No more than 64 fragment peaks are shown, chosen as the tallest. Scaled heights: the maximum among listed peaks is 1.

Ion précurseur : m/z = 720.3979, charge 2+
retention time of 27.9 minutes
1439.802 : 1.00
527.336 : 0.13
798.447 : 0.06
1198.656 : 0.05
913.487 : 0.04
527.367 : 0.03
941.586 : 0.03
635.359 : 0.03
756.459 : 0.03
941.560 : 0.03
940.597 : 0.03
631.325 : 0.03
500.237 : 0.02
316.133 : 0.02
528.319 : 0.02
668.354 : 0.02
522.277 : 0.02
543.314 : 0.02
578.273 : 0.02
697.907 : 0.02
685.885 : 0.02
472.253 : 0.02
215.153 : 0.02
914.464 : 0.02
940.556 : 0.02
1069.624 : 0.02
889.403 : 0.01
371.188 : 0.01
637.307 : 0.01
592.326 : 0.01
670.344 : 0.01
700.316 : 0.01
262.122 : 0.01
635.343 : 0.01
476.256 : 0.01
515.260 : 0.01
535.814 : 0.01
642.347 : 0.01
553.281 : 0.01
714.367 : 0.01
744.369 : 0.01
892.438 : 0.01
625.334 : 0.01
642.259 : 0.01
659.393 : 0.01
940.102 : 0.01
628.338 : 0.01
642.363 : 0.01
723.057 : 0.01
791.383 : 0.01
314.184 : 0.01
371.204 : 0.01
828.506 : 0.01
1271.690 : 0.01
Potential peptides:
  (cam)-LAEEGKLDPVVGR [85%]
Mods: carbamidomethylation on the N-terminus | Molecular formula: C62H106N18O21 | Error: +2.3 ppm | Bonds covered: 6 of 12 | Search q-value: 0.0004 | Neutral mass: 1438.781 Da | Residues whose order the peaks leave open: G5-L7, P9-R13
What each peak is: y3-NH3 = 314.18, b3 = 371.19, b4 = 500.24, y5 = 527.34, y6-NH3 = 625.33, y12++ = 635.34, y6 = 642.36, b7 = 798.45, b8 = 913.49, y9 = 940.56, y10 = 1069.62, y11 = 1198.66, parent = 1439.80

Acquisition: Organism(s): Arabidopsis thaliana. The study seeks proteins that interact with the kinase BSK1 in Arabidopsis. Recorded for this sample: material: seedlings; time: 10 days; extract: anti-GFP immunoprecipitation. The peptides result from digestion with trypsin. Acquisition details: instrument timsTOF Pro, fragmentation CID.